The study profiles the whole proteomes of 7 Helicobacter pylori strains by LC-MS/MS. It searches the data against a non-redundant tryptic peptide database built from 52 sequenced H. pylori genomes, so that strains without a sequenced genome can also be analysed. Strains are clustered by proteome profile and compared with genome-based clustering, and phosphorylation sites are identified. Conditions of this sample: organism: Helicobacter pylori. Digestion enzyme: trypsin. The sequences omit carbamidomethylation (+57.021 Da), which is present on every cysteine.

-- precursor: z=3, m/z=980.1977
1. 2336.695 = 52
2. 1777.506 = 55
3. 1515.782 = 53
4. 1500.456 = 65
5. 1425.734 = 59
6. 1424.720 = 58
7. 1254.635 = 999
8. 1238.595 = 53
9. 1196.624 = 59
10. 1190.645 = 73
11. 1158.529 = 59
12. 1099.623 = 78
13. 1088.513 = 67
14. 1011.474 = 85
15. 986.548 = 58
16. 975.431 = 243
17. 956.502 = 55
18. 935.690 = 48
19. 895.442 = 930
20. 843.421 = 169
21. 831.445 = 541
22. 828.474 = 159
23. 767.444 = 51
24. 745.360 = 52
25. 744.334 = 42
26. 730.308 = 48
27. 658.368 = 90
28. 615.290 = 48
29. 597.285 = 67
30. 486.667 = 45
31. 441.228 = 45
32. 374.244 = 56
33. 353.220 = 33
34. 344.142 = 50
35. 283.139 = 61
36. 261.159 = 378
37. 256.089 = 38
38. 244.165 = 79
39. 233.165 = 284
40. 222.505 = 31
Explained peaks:
y2: 244.17
y11: 1254.64
b2: 261.16
b3: 374.24
a2: 233.17
Best match: LFILGESLGGVESLVGIPALM[Oxidation]THACIPK
Confidence in the match: 0.60
Runners-up: none